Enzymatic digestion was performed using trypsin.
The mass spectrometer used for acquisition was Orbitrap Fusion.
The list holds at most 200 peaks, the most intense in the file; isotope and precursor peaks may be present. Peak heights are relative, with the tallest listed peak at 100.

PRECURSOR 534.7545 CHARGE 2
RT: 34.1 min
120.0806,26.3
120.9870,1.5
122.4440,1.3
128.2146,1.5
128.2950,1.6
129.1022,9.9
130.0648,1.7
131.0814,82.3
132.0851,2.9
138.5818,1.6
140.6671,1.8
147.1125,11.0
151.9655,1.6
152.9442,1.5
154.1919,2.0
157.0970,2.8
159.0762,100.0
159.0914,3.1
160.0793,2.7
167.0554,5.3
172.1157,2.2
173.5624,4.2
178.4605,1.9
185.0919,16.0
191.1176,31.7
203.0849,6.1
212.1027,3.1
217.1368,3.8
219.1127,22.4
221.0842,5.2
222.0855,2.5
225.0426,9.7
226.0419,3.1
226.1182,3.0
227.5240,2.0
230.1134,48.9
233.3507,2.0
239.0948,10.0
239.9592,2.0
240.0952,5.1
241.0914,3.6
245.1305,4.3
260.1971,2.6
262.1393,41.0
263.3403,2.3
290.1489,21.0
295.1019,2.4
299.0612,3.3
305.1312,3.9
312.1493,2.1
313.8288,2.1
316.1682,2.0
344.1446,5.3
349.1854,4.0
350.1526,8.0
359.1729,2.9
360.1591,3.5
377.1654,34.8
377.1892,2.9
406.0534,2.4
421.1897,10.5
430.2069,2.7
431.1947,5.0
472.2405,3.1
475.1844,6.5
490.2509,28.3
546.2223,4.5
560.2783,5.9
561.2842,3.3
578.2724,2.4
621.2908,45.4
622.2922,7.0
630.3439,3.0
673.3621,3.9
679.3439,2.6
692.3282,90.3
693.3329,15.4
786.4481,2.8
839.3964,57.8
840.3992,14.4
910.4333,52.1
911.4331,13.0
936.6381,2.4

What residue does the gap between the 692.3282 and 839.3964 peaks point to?
Here the gap is 147.0682, a match for phenylalanine (F) with its residue mass of 147.0684.

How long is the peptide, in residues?
Length: 10 residues.

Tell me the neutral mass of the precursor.
Mass (neutral) 1067.494 Da, computed as (m/z − 1.00728) × 2.

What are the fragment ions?
y1 at 147.1125; y2 at 262.1393; y3 at 377.1654; y4 at 490.2509; y5 at 621.2908; y6 at 692.3282; y7 at 839.3964; y8 at 910.4333; b2 at 159.0762; b3 at 230.1134; y1-H2O at 129.1022; y4-H2O at 472.2405; b3-H2O at 212.1027; b4-H2O at 359.1729; b5-H2O at 430.2069; a2 at 131.0814; internal-AF-CO at 191.1176; internal-AM at 203.0849; internal-MI-CO at 217.1368; internal-AF at 219.1127; internal-MI at 245.1305; internal-AAF at 290.1489; internal-AMI at 316.1682; internal-IDD at 344.1446; internal-FAM at 350.1526; internal-MID at 360.1591; internal-AFAM at 421.1897; internal-AMID at 431.1947; internal-MIDD at 475.1844; immonium F at 120.0806; a2 13C at 132.0851; b2 13C at 160.0793; y5 13C at 622.2922; y6 13C at 693.3329; y7 13C at 840.3992; y8 13C at 911.4331

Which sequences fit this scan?
SAAFAMIDDK
Confidence: near certain